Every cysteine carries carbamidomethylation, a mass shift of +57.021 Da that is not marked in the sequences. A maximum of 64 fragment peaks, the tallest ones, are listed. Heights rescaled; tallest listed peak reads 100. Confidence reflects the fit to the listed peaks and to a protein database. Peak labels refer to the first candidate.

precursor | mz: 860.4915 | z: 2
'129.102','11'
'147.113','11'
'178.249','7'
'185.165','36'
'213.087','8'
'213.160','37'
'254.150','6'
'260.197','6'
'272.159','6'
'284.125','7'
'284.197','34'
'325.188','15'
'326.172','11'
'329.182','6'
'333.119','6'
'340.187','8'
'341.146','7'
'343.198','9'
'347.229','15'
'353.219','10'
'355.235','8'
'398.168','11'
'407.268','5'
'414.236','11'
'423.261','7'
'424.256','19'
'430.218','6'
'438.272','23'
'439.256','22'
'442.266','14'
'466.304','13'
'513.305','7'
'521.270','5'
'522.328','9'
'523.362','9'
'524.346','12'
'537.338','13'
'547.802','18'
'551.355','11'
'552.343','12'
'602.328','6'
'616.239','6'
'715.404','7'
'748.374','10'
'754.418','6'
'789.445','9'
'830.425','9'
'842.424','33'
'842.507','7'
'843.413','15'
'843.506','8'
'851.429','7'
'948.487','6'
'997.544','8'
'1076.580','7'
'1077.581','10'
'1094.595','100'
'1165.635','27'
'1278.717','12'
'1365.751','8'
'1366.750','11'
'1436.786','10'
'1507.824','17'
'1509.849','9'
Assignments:
147.113	y1+ +K
260.197	y2+ +L
347.229	y3+ +S
789.445	y7+
997.544	y9+ +HA
1094.595	y10+ +P
547.802	y10++
1165.635	y11+ +A
1278.717	y12+ +L
1365.751	y13+ +S
1436.786	y14+ +A
1507.824	y15+ +A
754.418	y15++
213.160	b2+ +VI
284.197	b3+ +A
355.235	b4+ +A
442.266	b5+ +S
129.102	y1-H2O+
1076.580	y10-H2O+
424.256	b5-H2O+
537.338	b6-H2O+
185.165	a2+
254.150	int. ASL-H2O
272.159	int. ASL
343.198	int. IAAS
1366.750	y13+ iso1
Possible peptides:
1. VIAASLAPHAQNTVSLK, high, 99%
Theoretical neutral mass: 1718.9679 Da; Error: +0.3 ppm; Matched intensity: 54%; Protein: Adhesin (CUB97_05085, A0A2M8M8Y7); Protein positions: 672-688; Neutral mass: 1718.968 Da

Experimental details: Source species: Prevotella intermedia ATCC 25611 = DSM 20706. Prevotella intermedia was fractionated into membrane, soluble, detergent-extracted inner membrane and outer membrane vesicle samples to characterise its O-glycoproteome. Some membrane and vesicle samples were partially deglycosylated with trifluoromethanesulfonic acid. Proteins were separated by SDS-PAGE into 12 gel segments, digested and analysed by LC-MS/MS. The sample: strain: ATCC 25611. The digesting enzyme was trypsin. The peptides were measured on Orbitrap Fusion Lumos.